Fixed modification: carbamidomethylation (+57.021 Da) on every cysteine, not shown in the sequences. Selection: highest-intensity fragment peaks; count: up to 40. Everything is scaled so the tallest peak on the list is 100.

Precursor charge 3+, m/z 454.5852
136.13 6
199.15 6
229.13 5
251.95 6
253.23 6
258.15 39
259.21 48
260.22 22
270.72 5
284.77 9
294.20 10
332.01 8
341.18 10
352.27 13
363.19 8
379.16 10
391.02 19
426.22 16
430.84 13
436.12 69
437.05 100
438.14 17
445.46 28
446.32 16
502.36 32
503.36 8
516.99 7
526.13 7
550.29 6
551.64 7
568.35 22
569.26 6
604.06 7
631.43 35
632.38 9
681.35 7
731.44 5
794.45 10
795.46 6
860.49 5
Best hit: [Acetyl]-LRQQYEIELK
Estimated probability: 75%
Measured neutral mass: 1360.734 Da
What each peak is: 136.13 [imm(Y)]; 260.22 [y_2+]; 284.77 [b_4++]; 294.20 [b_2-H2O+]; 430.84 [b_6++]; 502.36 [y_4+]; 503.36 [y_4+ isotope]; 516.99 [y_8-H2O++]; 550.29 [b_4-H2O+]; 568.35 [b_4+]; 569.26 [b_4+ isotope]; 604.06 [y_9++]; 631.43 [y_5+]; 632.38 [y_5+ isotope]; 731.44 [b_5+]; 794.45 [y_6+]; 795.46 [y_6+ isotope]; 860.49 [b_6+]

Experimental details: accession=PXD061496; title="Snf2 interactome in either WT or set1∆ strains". Organism(s): Saccharomyces cerevisiae. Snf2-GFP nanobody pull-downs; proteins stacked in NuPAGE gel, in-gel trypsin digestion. Peptides were produced with trypsin as the protease. Spectra were acquired on Orbitrap Fusion. Expect fragment mass errors of up to 0.5 m/z.